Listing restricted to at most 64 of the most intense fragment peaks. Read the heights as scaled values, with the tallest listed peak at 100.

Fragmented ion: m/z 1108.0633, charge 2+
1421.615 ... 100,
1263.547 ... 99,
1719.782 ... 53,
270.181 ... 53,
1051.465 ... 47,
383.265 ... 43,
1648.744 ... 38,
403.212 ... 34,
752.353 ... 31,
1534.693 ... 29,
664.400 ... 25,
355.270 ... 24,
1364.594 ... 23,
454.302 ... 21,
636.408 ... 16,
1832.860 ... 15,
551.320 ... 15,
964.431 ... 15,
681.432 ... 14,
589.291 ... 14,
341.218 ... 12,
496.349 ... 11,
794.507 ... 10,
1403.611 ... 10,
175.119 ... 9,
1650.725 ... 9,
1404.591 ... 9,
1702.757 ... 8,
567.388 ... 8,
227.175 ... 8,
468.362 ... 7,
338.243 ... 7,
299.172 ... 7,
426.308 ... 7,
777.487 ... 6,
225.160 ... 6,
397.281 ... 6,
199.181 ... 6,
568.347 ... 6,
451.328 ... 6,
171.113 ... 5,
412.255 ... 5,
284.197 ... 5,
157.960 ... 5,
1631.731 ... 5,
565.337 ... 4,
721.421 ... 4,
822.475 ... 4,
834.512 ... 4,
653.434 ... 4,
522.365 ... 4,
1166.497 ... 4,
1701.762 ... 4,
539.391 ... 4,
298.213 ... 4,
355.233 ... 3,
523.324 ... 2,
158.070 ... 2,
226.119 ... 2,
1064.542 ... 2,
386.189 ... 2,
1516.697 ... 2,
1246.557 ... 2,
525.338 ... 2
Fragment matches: {"y1": 175.119, "y3": 403.212, "y4": 589.291, "y5": 752.353, "y7": 964.431, "y8": 1051.465, "y9": 1166.497, "y10": 1263.547, "y11": 1364.594, "y12": 1421.615, "y13": 1534.693, "y14": 1648.744, "y15": 1719.782, "y16": 1832.860, "b2": 171.113, "b3": 270.181, "b4": 383.265, "b5": 496.349, "b6": 567.388, "b7": 681.432, "b8": 794.507, "y3-NH3": 386.189, "y12-H2O": 1403.611, "y12-NH3": 1404.591, "y13-H2O": 1516.697, "y15-H2O": 1701.762, "y15-NH3": 1702.757, "b7-NH3": 664.400, "b8-NH3": 777.487, "b9-NH3": 834.512, "a4": 355.270, "a6": 539.391, "a7": 653.434, "internal LI-CO": 199.181, "internal LI": 227.175, "internal LIA": 298.213, "internal IAN": 299.172, "internal VLIA": 397.281, "internal LIAN": 412.255}
Possible peptides:
  IGVLIANLGTPDSPDYWPMR	0.99
Mods: none
Matched intensity: 83%
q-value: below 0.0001
Taxon: Paracoccus denitrificans
Observed mass: 2214.112 Da
Residues whose order the peaks leave open: I1-G2, P14-D15, P18-M19

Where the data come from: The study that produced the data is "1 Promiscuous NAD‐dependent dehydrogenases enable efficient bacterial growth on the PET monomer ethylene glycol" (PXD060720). The material is from Paracoccus denitrificans SD1. Proteins were subjected to digestion with trypsin. Measured on Orbitrap Exploris 480 (HCD).